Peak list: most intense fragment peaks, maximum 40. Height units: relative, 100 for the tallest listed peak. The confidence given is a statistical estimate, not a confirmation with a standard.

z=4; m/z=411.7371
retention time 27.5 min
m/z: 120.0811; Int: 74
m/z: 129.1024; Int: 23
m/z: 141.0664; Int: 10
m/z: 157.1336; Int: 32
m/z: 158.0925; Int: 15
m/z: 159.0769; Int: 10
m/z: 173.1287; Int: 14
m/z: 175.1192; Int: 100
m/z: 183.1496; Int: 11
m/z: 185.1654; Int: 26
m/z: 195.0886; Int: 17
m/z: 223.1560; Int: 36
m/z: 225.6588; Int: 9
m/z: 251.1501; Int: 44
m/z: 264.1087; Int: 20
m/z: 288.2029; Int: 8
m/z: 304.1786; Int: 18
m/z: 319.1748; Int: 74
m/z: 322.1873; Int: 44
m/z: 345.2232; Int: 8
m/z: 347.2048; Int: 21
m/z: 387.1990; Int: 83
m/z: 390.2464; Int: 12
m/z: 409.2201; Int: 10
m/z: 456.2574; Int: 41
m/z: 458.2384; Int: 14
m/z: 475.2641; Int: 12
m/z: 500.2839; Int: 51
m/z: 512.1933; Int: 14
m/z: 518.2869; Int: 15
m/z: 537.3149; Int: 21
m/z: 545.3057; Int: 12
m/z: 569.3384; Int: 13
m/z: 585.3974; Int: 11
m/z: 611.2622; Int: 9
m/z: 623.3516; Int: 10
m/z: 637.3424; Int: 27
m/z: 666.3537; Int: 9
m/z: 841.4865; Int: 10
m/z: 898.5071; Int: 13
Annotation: [(175.12, "y1"), (345.22, "y3"), (545.31, "y5"), (841.49, "y8"), (898.51, "y9"), (518.29, "y10²⁺"), (623.35, "y12²⁺"), (158.09, "y1-NH3"), (456.26, "y4-H2O"), (185.17, "a2")]
Call: LVGEPLHGPAKAEAVR (confidence 90%)
Mods: none
Precursor mass error: +2.3 ppm
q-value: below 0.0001
Protein match: HAD-IB family hydrolase (OGH68_20775, A0ABY6I9X4)
Protein positions: 208-223
Taxon: Streptomyces peucetius
Order taken from the database: L1-E4, P5-L6, P9-K11, A12-E13, A14-V15

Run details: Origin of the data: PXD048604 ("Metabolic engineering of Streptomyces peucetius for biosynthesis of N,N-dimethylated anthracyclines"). Source organism: Streptomyces peucetius subsp. caesius. The digestion used trypsin. MS/MS on Q Exactive HF, fragmentation by HCD.